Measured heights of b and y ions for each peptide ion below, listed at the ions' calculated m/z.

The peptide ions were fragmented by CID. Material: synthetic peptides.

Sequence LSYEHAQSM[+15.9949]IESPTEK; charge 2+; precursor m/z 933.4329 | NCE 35
[1305.578:999] = b11
[561.288:903] = y5
[1236.578:825] = y11
[474.256:678] = y4
[1037.482:619] = y9
[701.325:618] = b6
[829.384:534] = b7
[687.322:515] = y12 2+
[1165.541:496] = y10
[916.416:496] = b8
[1392.610:457] = b12
[630.288:441] = b5
[690.330:434] = y6
[1176.535:398] = b10
[833.375:394] = y14 2+
[803.415:346] = y7
[1373.637:278] = y12
[1063.451:205] = b9
[860.380:123] = b15 2+
[950.450:110] = y8
[1719.753:100] = b15
[475.729:92] = y8 2+
[751.843:86] = y13 2+
[377.203:66] = y3
[493.229:50] = b4
[618.792:36] = y11 2+
[745.335:31] = b13 2+
[653.293:30] = b11 2+
[1502.679:29] = y13
[276.155:29] = y2
[795.859:29] = b14 2+
[1489.663:24] = b13
[1590.710:23] = b14
[583.274:22] = y10 2+
[696.809:16] = b12 2+
[532.229:8] = b9 2+
[519.245:7] = y9 2+
[364.187:3] = b3

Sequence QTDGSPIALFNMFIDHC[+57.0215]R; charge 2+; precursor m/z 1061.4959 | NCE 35
[889.429:999] = y15 2+
[817.403:511] = y13 2+
[472.209:397] = y3
[1239.540:393] = y9
[1423.661:346] = y11
[1352.624:265] = y10
[1633.798:242] = y13
[1092.471:240] = y8
[587.235:226] = y4
[847.388:200] = y6
[700.320:162] = y5
[1030.520:156] = b10
[978.428:154] = y7
[997.467:138] = y17 2+
[946.943:88] = y16 2+
[712.334:68] = y11 2+
[883.452:50] = b9
[860.919:50] = y14 2+
[489.194:49] = b5
[770.368:44] = b8
[974.440:43] = b17 2+
[1536.745:37] = y12
[1650.783:33] = b15
[335.150:31] = y2
[1947.873:30] = b17
[1535.756:29] = b14
[699.331:28] = b7
[1275.604:26] = b12
[402.162:25] = b4
[1787.842:22] = b16
[620.273:20] = y9 2+
[1422.672:20] = b13
[1144.563:18] = b11
[1777.851:15] = y15
[586.247:12] = b6
[345.140:7] = b3
[1720.830:7] = y14
[1993.926:5] = y17
[1892.878:2] = y16

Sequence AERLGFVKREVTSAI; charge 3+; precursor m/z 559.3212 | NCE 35
[773.430:999] = b7
[772.931:636] = b14 2+
[643.372:136] = b11 2+
[738.438:114] = y13 2+
[737.412:103] = b13 2+
[674.362:51] = b6
[693.896:40] = b12 2+
[527.294:38] = b5
[593.838:35] = b10 2+
[775.431:29] = y7
[529.317:27] = b9 2+
[203.139:25] = y2
[452.267:18] = y8 2+
[387.219:18] = b7 2+
[357.188:12] = b3
[903.526:9] = y8
[391.219:9] = y4
[660.388:8] = y12 2+
[201.087:7] = b2
[451.266:6] = b8 2+
[290.171:6] = y3
[901.525:4] = b8
[603.846:4] = y11 2+
[235.640:3] = b4 2+
[575.335:3] = y10 2+
[802.960:2] = y14 2+
[1002.594:2] = y9
[619.330:2] = y6
[264.150:1] = b5 2+
[388.219:1] = y7 2+
[179.098:1] = b3 2+
[1057.626:1] = b9
[1206.684:1] = y11
[1186.669:1] = b10

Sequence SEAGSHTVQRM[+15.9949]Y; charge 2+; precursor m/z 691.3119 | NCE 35
[583.275:999] = y10 2+
[813.392:420] = y6
[613.276:374] = y4
[600.775:348] = b11 2+
[569.231:326] = b6
[712.345:248] = y5
[527.257:221] = b10 2+
[485.218:213] = y3
[547.756:200] = y9 2+
[950.451:179] = y7
[769.348:169] = b8
[897.406:164] = b9
[670.279:163] = b7
[475.729:126] = y7 2+
[1053.507:79] = b10
[1094.505:62] = y9
[519.245:55] = y8 2+
[1037.483:52] = y8
[217.082:44] = b2
[329.117:43] = y2
[1165.542:30] = y10
[647.796:29] = y11 2+
[432.173:26] = b5
[288.119:19] = b3
[345.140:9] = b4
[385.177:7] = b8 2+
[285.119:6] = b6 2+
[449.207:3] = b9 2+
[1200.543:2] = b11
[407.200:1] = y6 2+

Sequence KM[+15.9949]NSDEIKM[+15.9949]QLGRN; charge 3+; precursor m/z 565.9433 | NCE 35
[784.364:999] = y13 2+
[488.274:871] = y8 2+
[710.846:557] = y12 2+
[734.361:528] = y6
[721.282:501] = b6
[834.366:374] = b7
[587.326:303] = y5
[552.795:290] = y9 2+
[459.267:253] = y4
[592.240:227] = b5
[346.183:221] = y3
[704.334:207] = b12 2+
[431.732:194] = y7 2+
[653.825:191] = y11 2+
[962.461:158] = b8
[367.684:154] = y6 2+
[675.823:128] = b11 2+
[782.385:105] = b13 2+
[862.456:68] = y7
[610.309:66] = y10 2+
[619.281:58] = b10 2+
[477.213:49] = b4
[276.138:37] = b2
[481.734:31] = b8 2+
[390.181:25] = b3
[417.687:25] = b7 2+
[975.540:22] = y8
[289.162:15] = y2
[361.145:13] = b6 2+
[230.137:11] = y4 2+
[294.167:8] = y5 2+
[296.623:7] = b5 2+
[1104.583:6] = y9
[1109.497:5] = b9
[1219.610:4] = y10
[239.110:2] = b4 2+
[1306.642:1] = y11
[1420.685:1] = y12

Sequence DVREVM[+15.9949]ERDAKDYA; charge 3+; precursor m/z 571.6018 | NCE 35
[673.330:999] = b11 2+
[730.844:961] = b12 2+
[484.228:180] = y8 2+
[253.118:180] = y2
[500.246:158] = b4
[516.251:120] = b8 2+
[419.706:116] = y7 2+
[609.283:113] = b10 2+
[812.375:100] = b13 2+
[607.280:86] = y10 2+
[682.304:74] = y6
[496.240:71] = y4
[671.801:50] = y11 2+
[875.393:45] = b7
[746.350:39] = b6
[599.315:33] = b5
[371.204:29] = b3
[749.851:23] = y12 2+
[368.145:22] = y3
[341.656:19] = y6 2+
[799.386:19] = y13 2+
[284.142:16] = y5 2+
[215.103:14] = b2
[250.627:14] = b4 2+
[838.405:6] = y7
[300.161:6] = b5 2+
[567.277:5] = y5
[967.448:4] = y8
[186.106:3] = b3 2+
[438.200:2] = b7 2+
[1342.594:2] = y11

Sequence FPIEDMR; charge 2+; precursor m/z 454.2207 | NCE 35
[380.687:999] = y6 2+
[306.159:600] = y2
[663.313:558] = y5
[602.282:501] = b5
[550.229:275] = y4
[760.366:175] = y6
[421.186:130] = y3
[245.128:129] = b2
[358.213:100] = b3
[332.160:83] = y5 2+
[175.119:58] = y1
[487.255:38] = b4
[733.323:35] = b6

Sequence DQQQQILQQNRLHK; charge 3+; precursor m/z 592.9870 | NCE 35
[767.434:999] = y12 2+
[518.804:660] = y8 2+
[741.353:371] = b6
[703.405:289] = y11 2+
[575.346:286] = y9 2+
[244.093:197] = b2
[639.375:177] = y10 2+
[500.210:49] = b4
[815.924:38] = b13 2+
[372.151:27] = b3
[628.269:22] = b5
[854.437:22] = b7
[398.233:20] = y6 2+
[1036.601:10] = y8
[199.132:8] = y3 2+
[334.204:7] = y5 2+
[553.357:6] = y4
[397.256:6] = y3
[795.458:5] = y6
[667.400:3] = y5
[284.172:3] = y2
[1110.554:3] = b9
[982.495:3] = b8
[831.463:2] = y13 2+
[690.853:2] = b11 2+
[923.517:2] = y7
[747.395:2] = b12 2+
[277.182:1] = y4 2+
[1493.782:1] = b12

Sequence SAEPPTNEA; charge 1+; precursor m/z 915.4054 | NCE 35
[628.294:999] = y6
[826.358:174] = b8
[697.315:65] = b7
[757.336:64] = y7
[531.241:25] = y5
[583.272:11] = b6
[482.225:5] = b5
[828.373:3] = y8
[333.140:1] = y3
[434.188:1] = y4
[385.172:1] = b4